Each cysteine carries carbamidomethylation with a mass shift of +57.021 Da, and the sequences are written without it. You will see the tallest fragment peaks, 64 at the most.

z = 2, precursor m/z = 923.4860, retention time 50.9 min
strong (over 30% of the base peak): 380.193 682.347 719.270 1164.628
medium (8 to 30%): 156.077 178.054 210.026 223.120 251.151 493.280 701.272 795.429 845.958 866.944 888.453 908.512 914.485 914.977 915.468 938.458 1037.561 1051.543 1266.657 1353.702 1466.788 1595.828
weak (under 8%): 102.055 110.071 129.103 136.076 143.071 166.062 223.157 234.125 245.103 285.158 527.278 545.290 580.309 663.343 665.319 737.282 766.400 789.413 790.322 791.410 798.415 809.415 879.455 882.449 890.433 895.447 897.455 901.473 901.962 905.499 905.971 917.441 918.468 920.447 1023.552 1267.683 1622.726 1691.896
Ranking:
1. LHELSTQEIIPCRIH (99%)
Modifications: only the fixed ones
Formula: C80H132N24O24S
Error: +0.4 ppm
Matched intensity: 67%
Bond coverage: 11 of 14
From protein: Retinoic acid receptor responder protein 1 (RARRES1, P49788)
Order not shown by the fragments: T6-Q7, P11-R13
Labelled peaks: 102.06 = E immonium; 110.07 = H immonium; 156.08 = y1; 223.16 = a2; 251.15 = b2; 380.19 = b3; 493.28 = b4; 527.28 = IPCR internal; 580.31 = b5; 663.34 = b6-18; 665.32 = y5-17; 682.35 = y5; 789.41 = b13^2+; 791.41 = b7-18; 795.43 = y6; 798.42 = y13^2+; 809.42 = b7; 845.96 = b14^2+; 866.94 = y14^2+; 908.51 = y7; 914.49 = parent-18^2+; 914.98 = parent-17^2+; 920.45 = b8-18; 938.46 = b8; 1023.55 = a9; 1037.56 = y8; 1051.54 = b9; 1164.63 = b10; 1266.66 = y10; 1353.70 = y11; 1466.79 = y12; 1595.83 = y13

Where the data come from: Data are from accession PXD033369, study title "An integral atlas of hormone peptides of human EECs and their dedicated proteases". The sample was taken from Homo sapiens. Sample details: genotype: wild type. Proteolytic digestion was not part of the sample preparation. Source instrument: Orbitrap Exploris 480.